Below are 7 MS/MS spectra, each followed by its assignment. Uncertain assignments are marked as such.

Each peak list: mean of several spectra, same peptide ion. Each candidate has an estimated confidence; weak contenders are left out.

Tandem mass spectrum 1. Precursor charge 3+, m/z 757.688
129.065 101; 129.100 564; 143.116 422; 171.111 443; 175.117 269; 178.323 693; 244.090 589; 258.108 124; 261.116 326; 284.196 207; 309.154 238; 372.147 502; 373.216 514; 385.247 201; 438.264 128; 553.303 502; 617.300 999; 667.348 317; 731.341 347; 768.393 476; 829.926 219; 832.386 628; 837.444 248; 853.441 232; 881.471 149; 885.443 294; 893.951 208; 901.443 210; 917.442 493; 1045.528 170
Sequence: AVITATQMM[Oxidation]ESM[Oxidation]ITNPM[Oxidation]PTR (prob. 40%); else AVITATQM[Oxidation]MESM[Oxidation]ITNPM[Oxidation]PTR (prob. 30%); else AVITATQM[Oxidation]M[Oxidation]ESMITNPM[Oxidation]PTR (prob. 20%)
Localization is not certain.
Protein: Pyruvate kinase II (pykA, P21599) | Location: 279-298 | Species: Escherichia coli
Assigned peaks (top candidate): y1 at 175.117 | y3 at 373.216 | y5 at 617.300 | y5^2+ at 309.154 | y6 at 731.341 | y7 at 832.386 | b2 at 171.111 | b3 at 284.196 | b4 at 385.247 | y5-CH4SO at 553.303 | y6-CH4SO at 667.348 | y7-CH4SO at 768.393 | y8-CH4SO at 881.471 | b5-H2O at 438.264 | a2 at 143.116

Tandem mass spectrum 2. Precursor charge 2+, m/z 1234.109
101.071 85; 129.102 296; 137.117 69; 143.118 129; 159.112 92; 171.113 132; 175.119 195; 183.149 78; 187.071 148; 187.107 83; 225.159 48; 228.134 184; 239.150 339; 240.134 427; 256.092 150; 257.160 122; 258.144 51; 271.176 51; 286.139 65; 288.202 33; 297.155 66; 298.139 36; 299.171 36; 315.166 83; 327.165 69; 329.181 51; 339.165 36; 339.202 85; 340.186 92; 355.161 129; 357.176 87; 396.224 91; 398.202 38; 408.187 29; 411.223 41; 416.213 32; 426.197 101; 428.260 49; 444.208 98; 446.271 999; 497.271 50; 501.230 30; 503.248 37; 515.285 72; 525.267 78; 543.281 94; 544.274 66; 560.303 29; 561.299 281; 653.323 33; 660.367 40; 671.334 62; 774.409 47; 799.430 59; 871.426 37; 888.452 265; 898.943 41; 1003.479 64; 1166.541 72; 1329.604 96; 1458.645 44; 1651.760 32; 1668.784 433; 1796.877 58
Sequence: AVGESVQKPLEYYDNNVN[Deamidated]GTLR (prob. 99%)
Theoretical neutral mass: 2466.2027 Da | Matched intensity: 70% | Protein: UDP-glucose 4-epimerase (galE, P09147) | Location: 85-106 | Species: Escherichia coli
Assigned peaks: y1 at 175.119 | y2 at 288.202 | y4 at 446.271 | y5 at 561.299 | y6 at 660.367 | y7 at 774.409 | y8 at 888.452 | y9 at 1003.479 | y10 at 1166.541 | y11 at 1329.604 | y12 at 1458.645 | y14 at 1668.784 | y15 at 1796.877 | y15^2+ at 898.943 | b2 at 171.113 | b3 at 228.134 | b4 at 357.176 | b5 at 444.208 | b6 at 543.281 | b7 at 671.334 | b8 at 799.430 | y2-NH3 at 271.176 | y4-H2O at 428.260 | y5-NH3 at 544.274 | y8-NH3 at 871.426 | y14-NH3 at 1651.760 | b4-H2O at 339.165 | b5-H2O at 426.197 | b6-H2O at 525.267 | b7-H2O at 653.323 | a2 at 143.118 | a4 at 329.181 | a5 at 416.213 | a6 at 515.285 | int SV-CO at 159.112 | int GE at 187.071 | int SV at 187.107 | int QK at 257.160 | int VGE at 286.139 | int SVQ-H2O at 297.155 | int SVQ at 315.166 | int PLE at 340.186 | int PLEY at 503.248 | Q immonium at 101.071

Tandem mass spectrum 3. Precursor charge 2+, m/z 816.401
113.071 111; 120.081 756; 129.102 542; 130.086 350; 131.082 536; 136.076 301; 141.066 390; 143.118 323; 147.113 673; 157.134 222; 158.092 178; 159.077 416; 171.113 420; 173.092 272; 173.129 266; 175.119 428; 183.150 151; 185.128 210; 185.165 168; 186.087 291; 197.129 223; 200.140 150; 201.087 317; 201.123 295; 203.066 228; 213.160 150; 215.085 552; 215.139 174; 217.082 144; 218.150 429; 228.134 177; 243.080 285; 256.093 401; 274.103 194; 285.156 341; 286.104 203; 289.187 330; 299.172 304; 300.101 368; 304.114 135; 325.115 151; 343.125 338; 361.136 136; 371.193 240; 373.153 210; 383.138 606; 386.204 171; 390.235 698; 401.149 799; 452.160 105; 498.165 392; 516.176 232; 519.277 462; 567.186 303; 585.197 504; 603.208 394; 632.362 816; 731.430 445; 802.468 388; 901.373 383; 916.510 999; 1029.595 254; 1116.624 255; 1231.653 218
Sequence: C[Pyro-carbamidomethyl]VGTDSINAVLETAAK (prob. 99%)
Theoretical neutral mass: 1630.7872 Da | Matched intensity: 80% | Protein: Fructose-bisphosphate aldolase class 2 (fbaA, P0AB71) | Location: 37-52 | Species: Escherichia coli
Assigned peaks: y1 at 147.113 | y2 at 218.150 | y3 at 289.187 | y4 at 390.235 | y5 at 519.277 | y6 at 632.362 | y7 at 731.430 | y8 at 802.468 | y9 at 916.510 | y10 at 1029.595 | y11 at 1116.624 | y12 at 1231.653 | b2 at 243.080 | b3 at 300.101 | b4 at 401.149 | b5 at 516.176 | b6 at 603.208 | b9 at 901.373 | y1-H2O at 129.102 | y1-NH3 at 130.086 | y2-H2O at 200.140 | y2-NH3 at 201.123 | b4-H2O at 383.138 | b5-H2O at 498.165 | b6-H2O at 585.197 | a2 at 215.085 | a4 at 373.153 | int GT-CO at 131.082 | int GT-H2O at 141.066 | int AV-CO at 143.118 | int NA-CO at 158.092 | int GT at 159.077 | int AV at 171.113 | int TA at 173.092 | int VL-CO at 185.165 | int NA at 186.087 | int DS at 203.066 | int VL at 213.160 | int TD at 217.082 | int IN at 228.134 | int GTD-H2O at 256.093 | int GTD at 274.103 | int NAV at 285.156 | int TDS-H2O at 286.104 | int INA at 299.172 | int TDS at 304.114 | int GTDS at 361.136 | int SINA at 386.204

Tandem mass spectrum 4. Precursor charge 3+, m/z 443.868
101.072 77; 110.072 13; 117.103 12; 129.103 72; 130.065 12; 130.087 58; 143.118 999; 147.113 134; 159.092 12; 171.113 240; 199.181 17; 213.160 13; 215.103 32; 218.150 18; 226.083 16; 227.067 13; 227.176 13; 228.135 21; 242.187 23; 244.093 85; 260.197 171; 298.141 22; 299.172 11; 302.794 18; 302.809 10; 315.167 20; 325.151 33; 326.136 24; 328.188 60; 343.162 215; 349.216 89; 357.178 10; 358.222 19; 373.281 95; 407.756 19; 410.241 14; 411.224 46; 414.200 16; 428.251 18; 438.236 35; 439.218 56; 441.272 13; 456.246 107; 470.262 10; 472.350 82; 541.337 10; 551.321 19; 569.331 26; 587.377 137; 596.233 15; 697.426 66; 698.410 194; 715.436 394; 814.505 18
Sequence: DLHDDAQWMAK (prob. 90%)
Theoretical neutral mass: 1328.5819 Da | Matched intensity: 10%
Assigned peaks: y1 at 147.113 | y2 at 218.150 | b5 at 596.233 | y1-H2O at 129.103 | y1-NH3 at 130.087 | Q immonium at 101.072 | H immonium at 110.072 | W immonium at 159.092

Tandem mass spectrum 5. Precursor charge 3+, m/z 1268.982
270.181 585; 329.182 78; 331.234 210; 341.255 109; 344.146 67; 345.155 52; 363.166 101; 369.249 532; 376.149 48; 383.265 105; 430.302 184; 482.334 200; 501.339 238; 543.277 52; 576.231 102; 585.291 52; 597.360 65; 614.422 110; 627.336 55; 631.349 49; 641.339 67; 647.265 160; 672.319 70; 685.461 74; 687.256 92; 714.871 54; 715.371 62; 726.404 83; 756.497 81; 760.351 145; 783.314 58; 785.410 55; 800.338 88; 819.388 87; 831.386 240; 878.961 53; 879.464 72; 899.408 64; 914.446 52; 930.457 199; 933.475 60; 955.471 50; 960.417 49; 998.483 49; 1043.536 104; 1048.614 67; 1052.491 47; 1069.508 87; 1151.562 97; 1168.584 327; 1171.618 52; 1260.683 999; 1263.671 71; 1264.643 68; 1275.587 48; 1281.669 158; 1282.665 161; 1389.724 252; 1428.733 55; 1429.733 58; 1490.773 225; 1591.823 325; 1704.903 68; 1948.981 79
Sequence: AVVVIDENDNVIFSQ[Deamidated]LVDEITTEPDYEAALAVLKA (prob. 90%); else AVVVIDENDN[Deamidated]VIFSQLVDEITTEPDYEAALAVLKA (prob. 10%)
Localization is not certain.
Theoretical neutral mass: 3803.9244 Da | Matched intensity: 70% | Protein: Thiol peroxidase (tpx, P0A862) | Location: 134-168 | Species: Escherichia coli
Assigned peaks (top candidate): y3 at 331.234 | y4 at 430.302 | y5 at 501.339 | y6 at 614.422 | y7 at 685.461 | y8 at 756.497 | y12 at 1260.683 | y13 at 1389.724 | y14 at 1490.773 | y15 at 1591.823 | y16 at 1704.903 | y18 at 1948.981 | b3 at 270.181 | b4 at 369.249 | b5 at 482.334 | b6 at 597.360 | b7 at 726.404 | b9 at 955.471 | b10 at 1069.508 | b11 at 1168.584 | b12 at 1281.669 | b13 at 1428.733 | b10-NH3 at 1052.491 | b11-NH3 at 1151.562 | b12-NH3 at 1264.643 | a4 at 341.255 | int VDE at 344.146 | int PDY at 376.149 | int PDYEA at 576.231 | int PDYEAA at 647.265 | b12 isotope at 1282.665 | b13 isotope at 1429.733

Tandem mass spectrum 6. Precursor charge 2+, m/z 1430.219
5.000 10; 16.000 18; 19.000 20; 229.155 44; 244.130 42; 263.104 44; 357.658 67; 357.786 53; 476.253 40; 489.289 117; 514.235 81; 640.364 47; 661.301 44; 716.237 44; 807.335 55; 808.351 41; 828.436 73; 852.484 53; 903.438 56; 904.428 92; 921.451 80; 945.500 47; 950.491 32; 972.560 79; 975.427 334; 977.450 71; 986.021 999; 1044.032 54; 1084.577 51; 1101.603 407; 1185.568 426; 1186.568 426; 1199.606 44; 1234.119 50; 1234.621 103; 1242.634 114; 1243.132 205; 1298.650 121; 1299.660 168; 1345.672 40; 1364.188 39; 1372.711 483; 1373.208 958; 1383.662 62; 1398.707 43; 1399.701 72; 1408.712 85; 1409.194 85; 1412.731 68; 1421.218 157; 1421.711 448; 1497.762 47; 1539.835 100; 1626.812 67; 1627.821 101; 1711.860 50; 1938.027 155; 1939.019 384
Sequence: DFLPGMLDATAGGVVQADEQLLESARR (prob. 90%)
Theoretical neutral mass: 2858.4233 Da | Matched intensity: 56% | Protein: Uncharacterized Nudix hydrolase YfcD (yfcD, P65556) | Location: 61-87 | Species: Escherichia coli
Assigned peaks: y4 at 489.289 | y8 at 972.560 | y9 at 1101.603 | y18^2+ at 950.491 | y19^2+ at 986.021 | y24^2+ at 1242.634 | y26^2+ at 1372.711 | b2 at 263.104 | b6 at 661.301 | y9-NH3 at 1084.577 | y10-NH3 at 1199.606 | y12-NH3 at 1398.707 | y13-NH3 at 1497.762 | y24-NH3^2+ at 1234.119 | y26-NH3^2+ at 1364.188 | precursor-H2O^2+ at 1421.218 | precursor-NH3^2+ at 1421.711 | int ATA at 244.130 | int PGMLD at 514.235 | y24-NH3^2+ isotope at 1234.621 | y24^2+ isotope at 1243.132 | y26^2+ isotope at 1373.208 | y12-NH3 isotope at 1399.701

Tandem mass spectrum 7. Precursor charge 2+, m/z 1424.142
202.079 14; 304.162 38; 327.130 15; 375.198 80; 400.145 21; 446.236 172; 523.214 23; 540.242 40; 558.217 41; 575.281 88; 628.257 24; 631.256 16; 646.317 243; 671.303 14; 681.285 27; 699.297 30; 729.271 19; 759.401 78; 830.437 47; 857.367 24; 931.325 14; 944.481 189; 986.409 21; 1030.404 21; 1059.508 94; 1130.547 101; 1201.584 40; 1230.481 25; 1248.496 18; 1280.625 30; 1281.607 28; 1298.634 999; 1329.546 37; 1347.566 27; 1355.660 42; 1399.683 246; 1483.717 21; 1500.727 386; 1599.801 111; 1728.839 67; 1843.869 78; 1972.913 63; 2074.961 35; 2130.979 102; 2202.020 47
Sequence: DALN[Deamidated]SGSAGTEDEVTTPAADNAIAEAAER (prob. 99%)
Theoretical neutral mass: 2846.2690 Da | Matched intensity: 91% | Protein: Modulator of FtsH protease HflC (hflC, P0ABC3) | Location: 153-181 | Species: Escherichia coli
Assigned peaks: y2 at 304.162 | y3 at 375.198 | y4 at 446.236 | y5 at 575.281 | y6 at 646.317 | y7 at 759.401 | y8 at 830.437 | y9 at 944.481 | y10 at 1059.508 | y11 at 1130.547 | y12 at 1201.584 | y13 at 1298.634 | y14 at 1399.683 | y15 at 1500.727 | y16 at 1599.801 | y17 at 1728.839 | y18 at 1843.869 | y19 at 1972.913 | y21 at 2130.979 | b13 at 1248.496 | b14 at 1347.566 | y13-H2O at 1280.625 | y13-NH3 at 1281.607 | y15-NH3 at 1483.717 | b7-H2O at 628.257 | b8-H2O at 699.297 | b10-H2O at 857.367 | b11-H2O at 986.409 | b13-H2O at 1230.481 | b14-H2O at 1329.546 | int PAADNA at 540.242

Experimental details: The sample comes from Escherichia coli. Fragmentation technique: HCD.